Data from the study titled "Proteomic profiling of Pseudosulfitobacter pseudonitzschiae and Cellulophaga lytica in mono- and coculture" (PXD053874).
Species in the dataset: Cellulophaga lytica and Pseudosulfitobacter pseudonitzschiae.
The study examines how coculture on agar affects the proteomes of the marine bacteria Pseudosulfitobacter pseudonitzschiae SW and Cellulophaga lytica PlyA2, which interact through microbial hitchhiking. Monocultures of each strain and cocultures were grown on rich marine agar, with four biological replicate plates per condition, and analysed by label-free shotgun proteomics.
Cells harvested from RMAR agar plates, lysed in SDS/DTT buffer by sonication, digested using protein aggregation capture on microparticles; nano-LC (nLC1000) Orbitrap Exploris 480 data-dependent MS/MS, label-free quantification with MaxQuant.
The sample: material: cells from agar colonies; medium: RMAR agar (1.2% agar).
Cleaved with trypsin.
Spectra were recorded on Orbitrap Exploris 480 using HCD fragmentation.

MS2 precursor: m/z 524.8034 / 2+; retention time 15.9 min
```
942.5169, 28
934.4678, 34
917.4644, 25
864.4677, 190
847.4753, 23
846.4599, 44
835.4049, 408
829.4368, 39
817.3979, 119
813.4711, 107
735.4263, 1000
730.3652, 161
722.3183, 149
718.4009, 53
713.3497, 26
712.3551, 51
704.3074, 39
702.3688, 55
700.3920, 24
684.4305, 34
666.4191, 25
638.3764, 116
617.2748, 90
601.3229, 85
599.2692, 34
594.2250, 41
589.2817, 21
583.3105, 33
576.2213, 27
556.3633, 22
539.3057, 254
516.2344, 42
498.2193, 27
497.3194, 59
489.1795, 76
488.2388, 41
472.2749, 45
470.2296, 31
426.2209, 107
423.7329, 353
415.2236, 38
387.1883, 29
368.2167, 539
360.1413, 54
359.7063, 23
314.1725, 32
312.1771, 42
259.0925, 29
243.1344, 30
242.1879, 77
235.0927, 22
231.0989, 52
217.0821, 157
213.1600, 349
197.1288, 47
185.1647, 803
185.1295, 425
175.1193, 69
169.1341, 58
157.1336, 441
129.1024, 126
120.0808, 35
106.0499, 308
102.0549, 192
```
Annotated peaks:
175.1193: y(1)
312.1771: y(2)
426.2209: y(3)
539.3057: y(4)
638.3764: y(5)
735.4263: y(6)
368.2167: y(6)²⁺
864.4677: y(7)
185.1295: b(2)
314.1725: b(3)
718.4009: y(6)-NH3
359.7063: y(6)-NH3²⁺
846.4599: y(7)-H2O
423.7329: y(7)-H2O²⁺
157.1336: a(2)
169.1341: internal PV-CO
197.1288: internal PV
243.1344: internal LE
102.0549: immonium E
Candidate peptides:
1) ALEPVLNHR: 90%
Mass error: +9.3 ppm
Share of listed intensity explained: 49%
Protein match: ATPase associated with various cellular activities AAA_3 (Celly_0211, F0RGM1)
Protein positions: 291-299
Taxon: Cellulophaga lytica
Observed mass: 1047.592 Da
Probably co-isolated: LVIKTEEES, charge 2, m/z 524.28; its peaks: y(1) 106.0499, b(2) 213.1600, y(2) 235.0927, y(5) 594.2250, b(6) 684.4305, y(6) 722.3183, b(7) 813.4711, y(7) 835.4049, y(8) 934.4678, b(8) 942.5169